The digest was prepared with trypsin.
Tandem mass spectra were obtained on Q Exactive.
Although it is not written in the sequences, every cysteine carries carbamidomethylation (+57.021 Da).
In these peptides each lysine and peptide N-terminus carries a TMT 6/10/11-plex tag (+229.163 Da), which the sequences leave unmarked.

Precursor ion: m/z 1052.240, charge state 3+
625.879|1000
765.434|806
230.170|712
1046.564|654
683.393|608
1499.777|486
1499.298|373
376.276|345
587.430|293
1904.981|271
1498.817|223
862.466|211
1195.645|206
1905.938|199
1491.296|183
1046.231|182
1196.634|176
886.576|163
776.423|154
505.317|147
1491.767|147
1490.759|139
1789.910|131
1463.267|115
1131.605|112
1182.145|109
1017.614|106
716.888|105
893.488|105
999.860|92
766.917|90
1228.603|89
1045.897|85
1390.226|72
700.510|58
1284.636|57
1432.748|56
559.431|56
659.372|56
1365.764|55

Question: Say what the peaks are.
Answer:
y6++: 625.88
y4+: 765.43
whole tag: 230.17
precursor-NH3+++: 1046.56
y7++: 683.39
y1+: 376.28
b1+: 587.43
y11++: 862.47
b15++: 1195.65
precursor-H2O+++: 1046.23
b4+: 886.58
y9++: 776.42
y2+: 505.32
b12+: 1789.91
b14++: 1131.61
b5+: 1017.61
y5+: 893.49
b9++: 766.92
b18++: 1390.23
b2+: 700.51
y18++: 1284.64
a1+: 559.43
b7++: 659.37
y7+: 1365.76

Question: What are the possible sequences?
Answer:
1. KLGEMWNNTAADDKQPYEK (prob. 99%)

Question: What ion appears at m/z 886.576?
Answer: m/z 886.576 is b4+: the first 4 residues (KLGE), charge 1+.

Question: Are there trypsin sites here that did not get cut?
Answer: Missed cleavages: 2; C-terminal to K1 and K14.